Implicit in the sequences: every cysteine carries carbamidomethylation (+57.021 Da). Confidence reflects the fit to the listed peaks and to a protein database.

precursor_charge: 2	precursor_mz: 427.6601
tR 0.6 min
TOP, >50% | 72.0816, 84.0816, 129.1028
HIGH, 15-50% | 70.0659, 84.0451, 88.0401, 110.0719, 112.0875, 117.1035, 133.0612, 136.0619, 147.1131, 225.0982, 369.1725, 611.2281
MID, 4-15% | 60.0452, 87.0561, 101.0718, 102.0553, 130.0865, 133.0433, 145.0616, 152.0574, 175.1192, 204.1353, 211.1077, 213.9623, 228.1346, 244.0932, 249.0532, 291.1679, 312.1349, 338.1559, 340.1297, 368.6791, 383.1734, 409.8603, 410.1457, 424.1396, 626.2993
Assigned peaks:
60.0452: S immonium
84.0451: Q-NH3 immonium
84.0816: K-NH3 immonium
88.0401: a1
101.0718: Q immonium
129.1028: y1-H2O
130.0865: y1-NH3
133.0433: C(cam) immonium
147.1131: y1
204.1353: y2
244.0932: b2
291.1679: y3
611.2281: y5
Best candidate: DQCCSGK
Confidence: 95%
Next best: nothing close
Elemental formula: C30H51N11O14S2 | Theoretical neutral mass: 853.3058 Da | Explained intensity: 36% | Cleavages seen: 4 of 6 | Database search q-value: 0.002 | Organism: Homo sapiens

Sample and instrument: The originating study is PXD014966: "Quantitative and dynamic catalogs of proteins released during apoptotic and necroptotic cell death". Sample origin: Homo sapiens. Sample details: time: 7 h; method: label-free. The proteins were cleaved with trypsin. The experiment used HCD for fragmentation.